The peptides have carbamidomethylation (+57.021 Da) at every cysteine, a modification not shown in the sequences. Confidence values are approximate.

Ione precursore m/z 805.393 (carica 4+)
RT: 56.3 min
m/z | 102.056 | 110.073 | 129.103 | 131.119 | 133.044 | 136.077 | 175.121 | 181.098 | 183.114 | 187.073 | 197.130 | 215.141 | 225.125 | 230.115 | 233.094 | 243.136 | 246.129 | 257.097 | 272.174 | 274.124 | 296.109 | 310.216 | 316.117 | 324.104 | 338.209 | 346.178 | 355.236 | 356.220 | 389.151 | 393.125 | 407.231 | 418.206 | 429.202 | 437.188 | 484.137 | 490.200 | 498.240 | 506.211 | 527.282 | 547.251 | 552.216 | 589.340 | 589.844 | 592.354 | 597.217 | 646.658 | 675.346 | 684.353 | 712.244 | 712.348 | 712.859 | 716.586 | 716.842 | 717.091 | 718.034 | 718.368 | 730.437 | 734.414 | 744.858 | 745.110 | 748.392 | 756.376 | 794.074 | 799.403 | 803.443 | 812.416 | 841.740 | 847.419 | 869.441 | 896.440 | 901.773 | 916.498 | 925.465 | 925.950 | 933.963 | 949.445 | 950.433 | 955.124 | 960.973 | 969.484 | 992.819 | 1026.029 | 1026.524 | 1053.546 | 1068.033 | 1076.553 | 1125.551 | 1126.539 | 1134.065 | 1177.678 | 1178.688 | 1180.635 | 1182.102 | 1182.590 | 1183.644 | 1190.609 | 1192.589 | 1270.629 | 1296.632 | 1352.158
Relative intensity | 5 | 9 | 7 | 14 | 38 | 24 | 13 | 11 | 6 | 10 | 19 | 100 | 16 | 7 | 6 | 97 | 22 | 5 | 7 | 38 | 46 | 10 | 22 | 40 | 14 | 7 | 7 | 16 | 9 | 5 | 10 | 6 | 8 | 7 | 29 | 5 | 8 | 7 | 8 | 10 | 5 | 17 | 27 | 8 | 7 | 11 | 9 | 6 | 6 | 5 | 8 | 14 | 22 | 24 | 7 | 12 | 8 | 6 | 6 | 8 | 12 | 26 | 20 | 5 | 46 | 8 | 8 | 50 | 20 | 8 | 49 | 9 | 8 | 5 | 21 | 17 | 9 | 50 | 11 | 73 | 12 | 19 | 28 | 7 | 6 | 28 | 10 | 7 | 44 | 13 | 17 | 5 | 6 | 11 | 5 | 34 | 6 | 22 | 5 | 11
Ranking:
#1 ELICYCLDTIAENQAKNEHLQKENER, probability 99%
Chemical formula: C134H216N40O48S2 | Monoisotopic mass: 3217.5132 Da | Cleavages seen: 22 of 25 | Source protein: DNA repair protein XRCC4 (XRCC4, Q13426) | Species: Homo sapiens | Measured neutral mass: 3217.543 Da | Residues whose order the peaks leave open: E1-L2, L20-Q21, N24-E25
Identified fragments: 102.056 a_1; 110.073 imm(H); 133.044 imm(C(cam)); 136.077 imm(Y); 175.121 y_1; 215.141 a_2; 225.125 b_2-H2O; 243.136 b_2; 274.124 y_4(2+); 296.109 internal-CY-CO; 324.104 internal-CY; 338.209 b_3-H2O; 356.220 b_3; 389.151 internal-CLD; 418.206 y_3; 437.188 internal-ICY; 484.137 internal-CYC; 490.200 internal-CLDT; 498.240 b_4-H2O; 527.282 y_8(2+); 547.251 y_4; 552.216 internal-YCLD; 597.217 internal-ICYC; 646.658 y_16(3+); 675.346 y_5; 684.353 y_17(3+); 712.859 y_11(2+); 716.586 y_23(4+); 716.842 y_23(4+) M+1; 717.091 y_23(4+) M+2; 718.034 y_18(3+); 718.368 y_18(3+) M+1; 744.858 y_24(4+); 745.110 y_24(4+) M+1; 748.392 y_12(2+); 756.376 y_19(3+); 794.074 y_20(3+); 812.416 y_13(2+); 847.419 y_21(3+); 869.441 y_14(2+); 901.773 y_22(3+); 916.498 y_7; 925.465 y_15-NH3(2+); 933.963 y_15(2+); 955.124 y_23(3+); 960.973 y_16-NH3(2+); 969.484 y_16(2+); 992.819 y_24(3+); 1026.029 y_17(2+); 1026.524 y_17(2+) M+1; 1053.546 y_8; 1068.033 y_18-NH3(2+); 1076.553 y_18(2+); 1125.551 y_19-NH3(2+); 1134.065 y_19(2+); 1182.102 y_20-NH3(2+); 1182.590 y_9; 1190.609 y_20(2+); 1270.629 y_21(2+); 1296.632 y_10; 1352.158 y_22(2+)

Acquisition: Source species: Homo sapiens. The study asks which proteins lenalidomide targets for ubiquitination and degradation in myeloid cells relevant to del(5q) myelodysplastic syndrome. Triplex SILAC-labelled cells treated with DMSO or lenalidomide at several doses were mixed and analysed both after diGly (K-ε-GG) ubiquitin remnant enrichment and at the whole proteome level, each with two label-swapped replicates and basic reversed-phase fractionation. Sample conditions: extract: whole proteome; method: triplex SILAC (light/medium/heavy), basic reversed-phase fractionation, Q Exactive; silac mix: light lenalidomide 1 uM, medium lenalidomide 10 uM, heavy DMSO; fraction: 02. Enzyme: trypsin. The fragmentation method was HCD.